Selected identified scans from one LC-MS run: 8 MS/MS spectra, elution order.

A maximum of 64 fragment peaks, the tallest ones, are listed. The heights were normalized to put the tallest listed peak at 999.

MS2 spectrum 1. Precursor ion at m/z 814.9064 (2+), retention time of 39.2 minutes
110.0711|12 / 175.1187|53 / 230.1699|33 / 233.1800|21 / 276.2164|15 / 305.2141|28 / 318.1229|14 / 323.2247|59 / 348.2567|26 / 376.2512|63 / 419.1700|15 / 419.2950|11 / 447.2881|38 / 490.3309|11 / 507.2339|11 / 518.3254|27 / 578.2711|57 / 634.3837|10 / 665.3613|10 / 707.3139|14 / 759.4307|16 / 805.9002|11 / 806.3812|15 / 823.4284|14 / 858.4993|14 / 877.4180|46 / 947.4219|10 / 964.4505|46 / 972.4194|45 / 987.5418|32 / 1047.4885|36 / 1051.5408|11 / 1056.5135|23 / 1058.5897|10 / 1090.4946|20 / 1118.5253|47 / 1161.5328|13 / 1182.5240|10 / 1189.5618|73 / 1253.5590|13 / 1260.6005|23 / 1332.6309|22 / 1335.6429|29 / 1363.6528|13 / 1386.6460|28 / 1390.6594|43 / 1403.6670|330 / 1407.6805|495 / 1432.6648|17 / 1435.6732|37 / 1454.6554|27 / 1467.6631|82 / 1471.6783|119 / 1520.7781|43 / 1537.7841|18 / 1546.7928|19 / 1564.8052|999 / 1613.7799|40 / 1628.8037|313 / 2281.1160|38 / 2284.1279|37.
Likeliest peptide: [TMTpro]-AAAM[Oxidation]SAVEAATC[Carbamidomethyl]R (fairly confident, 90%)
Assignments: {"175.1187": "y1", "305.2141": "intact tag", "318.1229": "y2-NH3", "348.2567": "a1", "376.2512": "b1", "419.1700": "y3-NH3", "419.2950": "a2", "447.2881": "b2", "490.3309": "a3", "507.2339": "y4", "518.3254": "b3", "578.2711": "y5", "665.3613": "b4", "707.3139": "y6", "759.4307": "b6-CH4SO", "805.9002": "precursor-H2O²⁺", "806.3812": "y7", "823.4284": "b6", "858.4993": "b7-CH4SO", "877.4180": "y8", "947.4219": "y9-NH3", "964.4505": "y9", "987.5418": "b8-CH4SO", "1047.4885": "y10-CH4SO", "1051.5408": "b8", "1118.5253": "y11-CH4SO", "1182.5240": "y11", "1189.5618": "y12-CH4SO", "1253.5590": "y12", "1628.8037": "precursor"}

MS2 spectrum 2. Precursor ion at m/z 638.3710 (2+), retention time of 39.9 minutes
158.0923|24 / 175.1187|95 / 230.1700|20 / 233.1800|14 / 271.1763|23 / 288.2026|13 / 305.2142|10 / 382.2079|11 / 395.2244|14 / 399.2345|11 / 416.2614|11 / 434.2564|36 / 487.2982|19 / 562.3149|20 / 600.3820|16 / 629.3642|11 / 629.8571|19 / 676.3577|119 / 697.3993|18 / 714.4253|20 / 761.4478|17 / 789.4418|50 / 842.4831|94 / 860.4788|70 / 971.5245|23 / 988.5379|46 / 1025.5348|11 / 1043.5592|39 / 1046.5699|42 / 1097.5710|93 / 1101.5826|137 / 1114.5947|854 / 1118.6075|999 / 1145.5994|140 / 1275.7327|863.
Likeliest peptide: [TMTpro]-EQNLAQLR (confident, 99%)
Assignments: {"158.0923": "y1-NH3", "175.1187": "y1", "271.1763": "y2-NH3", "288.2026": "y2", "305.2142": "intact tag", "399.2345": "y3-NH3", "416.2614": "y3", "434.2564": "b1", "487.2982": "y4", "562.3149": "b2", "600.3820": "y5", "629.3642": "precursor-H2O²⁺", "629.8571": "precursor-NH3²⁺", "676.3577": "b3", "697.3993": "y6-NH3", "714.4253": "y6", "761.4478": "a4", "789.4418": "b4", "842.4831": "y7", "860.4788": "b5", "988.5379": "b6", "1275.7327": "precursor"}

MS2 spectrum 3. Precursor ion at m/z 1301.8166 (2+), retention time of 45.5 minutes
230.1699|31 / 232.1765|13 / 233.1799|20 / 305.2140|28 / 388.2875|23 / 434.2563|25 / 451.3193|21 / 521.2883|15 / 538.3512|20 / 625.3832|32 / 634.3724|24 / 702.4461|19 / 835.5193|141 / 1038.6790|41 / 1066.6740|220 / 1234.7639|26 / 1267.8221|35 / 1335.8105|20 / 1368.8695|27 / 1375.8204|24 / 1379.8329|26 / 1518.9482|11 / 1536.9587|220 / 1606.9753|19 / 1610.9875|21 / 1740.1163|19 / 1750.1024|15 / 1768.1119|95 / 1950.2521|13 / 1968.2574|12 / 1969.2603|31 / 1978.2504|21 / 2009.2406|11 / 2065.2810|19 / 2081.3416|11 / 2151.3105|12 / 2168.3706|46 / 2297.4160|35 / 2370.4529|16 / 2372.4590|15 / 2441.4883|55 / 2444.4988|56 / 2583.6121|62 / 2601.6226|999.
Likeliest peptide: [TMTpro]-ESLK[TMTpro]PATK[TMTpro]PLSSK[TMTpro] (confident, 99%)
Assignments: {"305.2140": "intact tag", "434.2563": "b1", "451.3193": "y1", "521.2883": "b2", "538.3512": "y2", "625.3832": "y3", "634.3724": "b3", "702.4461": "int. K[TMTpro]PAT", "835.5193": "y5", "1038.6790": "a4", "1066.6740": "b4", "1234.7639": "b6", "1267.8221": "y6", "1335.8105": "b7", "1368.8695": "y7", "1518.9482": "y9-H2O", "1536.9587": "y9", "1740.1163": "a8", "1750.1024": "b8-H2O", "1768.1119": "b8", "1950.2521": "a10", "1969.2603": "y10", "1978.2504": "b10", "2065.2810": "b11"}

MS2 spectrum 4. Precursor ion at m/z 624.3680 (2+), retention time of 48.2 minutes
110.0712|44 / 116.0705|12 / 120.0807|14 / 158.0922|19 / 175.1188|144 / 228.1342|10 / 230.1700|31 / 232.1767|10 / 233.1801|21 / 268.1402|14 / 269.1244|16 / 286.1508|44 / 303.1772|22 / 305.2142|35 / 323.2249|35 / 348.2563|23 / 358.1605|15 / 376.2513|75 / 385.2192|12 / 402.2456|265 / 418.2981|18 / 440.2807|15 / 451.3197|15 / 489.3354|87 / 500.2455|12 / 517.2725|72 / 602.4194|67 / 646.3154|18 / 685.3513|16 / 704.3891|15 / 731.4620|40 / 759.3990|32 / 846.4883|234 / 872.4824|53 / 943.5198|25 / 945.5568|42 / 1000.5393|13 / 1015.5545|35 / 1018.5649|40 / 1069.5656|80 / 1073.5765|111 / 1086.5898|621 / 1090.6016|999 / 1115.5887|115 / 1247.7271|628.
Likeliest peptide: [TMTpro]-AIIEDVQR (confident, 99%)
Assignments: {"158.0922": "y1-NH3", "175.1188": "y1", "286.1508": "y2-NH3", "303.1772": "y2", "305.2142": "intact tag", "348.2563": "a1", "358.1605": "int. IED", "376.2513": "b1", "385.2192": "y3-NH3", "402.2456": "y3", "489.3354": "b2", "500.2455": "y4-NH3", "517.2725": "y4", "602.4194": "b3", "646.3154": "y5", "731.4620": "b4", "759.3990": "y6", "846.4883": "b5", "872.4824": "y7", "945.5568": "b6", "1247.7271": "precursor"}

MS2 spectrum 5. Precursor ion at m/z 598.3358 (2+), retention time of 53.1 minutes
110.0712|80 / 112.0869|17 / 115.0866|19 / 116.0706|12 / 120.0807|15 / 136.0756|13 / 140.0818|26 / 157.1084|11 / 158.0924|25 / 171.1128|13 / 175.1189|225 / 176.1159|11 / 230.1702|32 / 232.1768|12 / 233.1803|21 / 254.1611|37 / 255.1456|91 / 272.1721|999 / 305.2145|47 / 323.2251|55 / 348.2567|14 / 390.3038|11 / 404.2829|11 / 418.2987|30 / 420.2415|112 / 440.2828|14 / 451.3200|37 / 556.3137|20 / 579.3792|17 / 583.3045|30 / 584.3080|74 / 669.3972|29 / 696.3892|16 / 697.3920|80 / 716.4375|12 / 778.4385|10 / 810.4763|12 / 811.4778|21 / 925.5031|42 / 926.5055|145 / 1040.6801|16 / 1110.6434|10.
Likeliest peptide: [TMTpro]-DYIIDPR (fairly confident, 95%)
Assignments: {"112.0869": "R-NH3 immonium", "136.0756": "Y immonium", "157.1084": "y1-H2O", "158.0924": "y1-NH3", "175.1189": "y1", "254.1611": "y2-H2O", "255.1456": "y2-NH3", "272.1721": "y2", "305.2145": "intact tag", "420.2415": "b1", "583.3045": "b2", "696.3892": "b3"}

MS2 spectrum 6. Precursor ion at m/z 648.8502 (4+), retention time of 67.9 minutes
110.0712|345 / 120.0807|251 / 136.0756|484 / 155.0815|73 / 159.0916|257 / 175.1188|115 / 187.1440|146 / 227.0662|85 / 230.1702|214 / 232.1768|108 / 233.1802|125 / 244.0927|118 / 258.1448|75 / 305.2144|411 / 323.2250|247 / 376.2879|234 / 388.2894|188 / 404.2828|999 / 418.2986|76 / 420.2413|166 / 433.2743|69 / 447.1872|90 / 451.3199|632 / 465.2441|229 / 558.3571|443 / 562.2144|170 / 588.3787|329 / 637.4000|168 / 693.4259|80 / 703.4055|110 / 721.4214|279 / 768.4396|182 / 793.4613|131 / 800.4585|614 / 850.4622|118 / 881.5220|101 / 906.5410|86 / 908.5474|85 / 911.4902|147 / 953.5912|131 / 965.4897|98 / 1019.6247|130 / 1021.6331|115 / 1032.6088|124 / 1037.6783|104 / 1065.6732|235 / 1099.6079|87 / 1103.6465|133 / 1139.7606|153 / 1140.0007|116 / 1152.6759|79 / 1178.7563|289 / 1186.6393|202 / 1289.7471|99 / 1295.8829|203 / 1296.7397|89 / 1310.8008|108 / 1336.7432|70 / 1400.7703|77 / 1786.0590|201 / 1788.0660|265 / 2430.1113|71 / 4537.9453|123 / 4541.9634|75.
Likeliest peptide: [TMTpro]-VPGYEDQVTISGLEPDHK[TMTpro] (confident, 99%)
Assignments: {"110.0712": "H immonium", "136.0756": "Y immonium", "155.0815": "int. PG", "244.0927": "int. DQ", "258.1448": "int. ISG", "305.2144": "intact tag", "376.2879": "a1", "404.2828": "b1", "447.1872": "int. PGYE", "451.3199": "y1", "558.3571": "b3", "562.2144": "int. PGYED", "588.3787": "y2", "693.4259": "a4", "703.4055": "y3", "721.4214": "b4", "800.4585": "y4", "850.4622": "b5", "911.4902": "y5-H2O", "965.4897": "b6", "1099.6079": "y7", "1186.6393": "y8", "1400.7703": "y10"}

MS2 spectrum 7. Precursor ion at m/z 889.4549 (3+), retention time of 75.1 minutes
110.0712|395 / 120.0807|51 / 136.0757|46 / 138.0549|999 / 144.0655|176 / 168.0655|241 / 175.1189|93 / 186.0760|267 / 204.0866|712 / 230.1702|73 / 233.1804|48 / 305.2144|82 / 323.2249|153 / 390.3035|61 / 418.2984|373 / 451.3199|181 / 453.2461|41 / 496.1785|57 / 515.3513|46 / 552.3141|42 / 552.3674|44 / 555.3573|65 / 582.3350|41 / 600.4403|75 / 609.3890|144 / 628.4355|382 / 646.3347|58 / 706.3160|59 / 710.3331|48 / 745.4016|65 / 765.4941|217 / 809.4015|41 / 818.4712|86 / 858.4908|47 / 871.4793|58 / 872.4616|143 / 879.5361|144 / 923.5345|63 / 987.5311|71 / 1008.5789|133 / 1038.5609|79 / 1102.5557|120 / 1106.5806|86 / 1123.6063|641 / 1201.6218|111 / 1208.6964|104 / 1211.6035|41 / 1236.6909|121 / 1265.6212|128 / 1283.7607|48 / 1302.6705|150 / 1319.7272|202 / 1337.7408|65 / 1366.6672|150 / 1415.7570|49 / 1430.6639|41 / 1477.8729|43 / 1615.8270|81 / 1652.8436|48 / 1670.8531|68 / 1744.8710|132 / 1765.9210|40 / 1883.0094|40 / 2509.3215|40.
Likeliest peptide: [TMTpro]-IPIHNEDITYDELVLM[Oxidation]M[Oxidation]QR (confident, 99%)
Assignments: {"110.0712": "H immonium", "136.0757": "Y immonium", "175.1189": "y1", "305.2144": "intact tag", "390.3035": "a1", "418.2984": "b1", "496.1785": "int. HNED", "515.3513": "b2", "600.4403": "a3", "628.4355": "b3", "646.3347": "y5-CH4SO", "706.3160": "int. PIHNED", "710.3331": "y5", "745.4016": "y6-CH4SO", "765.4941": "b4", "809.4015": "y6", "858.4908": "y7-CH4SO", "879.5361": "b5", "987.5311": "y8-CH4SO", "1008.5789": "b6", "1102.5557": "y9-CH4SO", "1106.5806": "b7-NH3", "1123.6063": "b7", "1208.6964": "a8", "1236.6909": "b8", "1265.6212": "y10-CH4SO", "1319.7272": "b9-H2O", "1337.7408": "b9", "1366.6672": "y11-CH4SO", "1430.6639": "y11", "1615.8270": "b11", "1744.8710": "b12"}

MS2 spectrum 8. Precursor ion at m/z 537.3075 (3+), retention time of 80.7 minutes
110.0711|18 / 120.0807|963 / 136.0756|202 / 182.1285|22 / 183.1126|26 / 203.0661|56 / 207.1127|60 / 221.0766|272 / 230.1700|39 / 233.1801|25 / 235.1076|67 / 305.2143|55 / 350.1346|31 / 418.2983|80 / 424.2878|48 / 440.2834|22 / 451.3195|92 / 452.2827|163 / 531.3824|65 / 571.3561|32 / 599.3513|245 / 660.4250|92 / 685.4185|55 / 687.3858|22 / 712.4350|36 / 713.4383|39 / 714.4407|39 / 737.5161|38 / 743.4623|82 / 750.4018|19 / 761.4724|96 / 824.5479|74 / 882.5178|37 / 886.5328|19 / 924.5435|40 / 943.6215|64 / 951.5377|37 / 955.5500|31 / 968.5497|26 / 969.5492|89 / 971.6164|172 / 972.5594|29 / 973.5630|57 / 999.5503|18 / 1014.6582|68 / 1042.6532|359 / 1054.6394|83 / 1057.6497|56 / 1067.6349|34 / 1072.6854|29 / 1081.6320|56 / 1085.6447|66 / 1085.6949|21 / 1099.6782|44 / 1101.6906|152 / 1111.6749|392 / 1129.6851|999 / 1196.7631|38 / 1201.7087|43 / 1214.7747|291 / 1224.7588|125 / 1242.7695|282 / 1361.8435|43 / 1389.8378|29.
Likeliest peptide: [TMTpro]-K[TMTpro]SFASLFSD (confident, 99%)
Assignments: {"120.0807": "F immonium", "203.0661": "y2-H2O", "207.1127": "int. SF-CO", "221.0766": "y2", "235.1076": "int. SF", "305.2143": "intact tag", "350.1346": "y3-H2O", "737.5161": "b1", "824.5479": "b2", "943.6215": "a3", "971.6164": "b3", "1014.6582": "a4", "1042.6532": "b4", "1101.6906": "a5", "1111.6749": "b5-H2O", "1129.6851": "b5", "1214.7747": "a6", "1224.7588": "b6-H2O", "1242.7695": "b6", "1361.8435": "a7", "1389.8378": "b7"}

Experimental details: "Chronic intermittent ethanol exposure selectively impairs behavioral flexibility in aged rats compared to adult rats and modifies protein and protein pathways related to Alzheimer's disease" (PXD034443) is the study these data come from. The analysed material came from Rattus norvegicus. The digesting enzyme was trypsin. The peptides were measured on Q Exactive HF.